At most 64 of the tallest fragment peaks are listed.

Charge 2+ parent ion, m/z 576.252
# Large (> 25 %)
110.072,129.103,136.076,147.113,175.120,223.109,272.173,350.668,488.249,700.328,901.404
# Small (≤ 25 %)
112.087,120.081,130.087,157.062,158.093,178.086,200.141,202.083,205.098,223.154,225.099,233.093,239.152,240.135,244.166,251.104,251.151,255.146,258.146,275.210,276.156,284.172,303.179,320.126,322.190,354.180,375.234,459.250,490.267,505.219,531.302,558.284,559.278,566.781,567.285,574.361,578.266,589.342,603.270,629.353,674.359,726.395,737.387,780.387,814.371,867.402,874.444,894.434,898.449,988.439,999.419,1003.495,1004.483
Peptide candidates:
#1 YSSNPDSEPR: 99%
Molecular formula: C47H70N14O20
Cleavages seen: 8 of 9
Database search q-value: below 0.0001
Measured neutral mass: 1150.489 Da
Peak labels: y1 175.120; y2 272.173; y4 488.249; y5 603.270; y6 700.328; y6 2+ 350.668; y7 814.371; y8 901.404; y9 988.439; b2 251.104; y1-NH3 158.093; y2-NH3 255.146; b2-H2O 233.093; b3-H2O 320.126; a2 223.109; int(SN) 202.083; immonium R-NH3 112.087; immonium Y 136.076

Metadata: Protein cleavage by trypsin. Precursor fragmentation: HCD.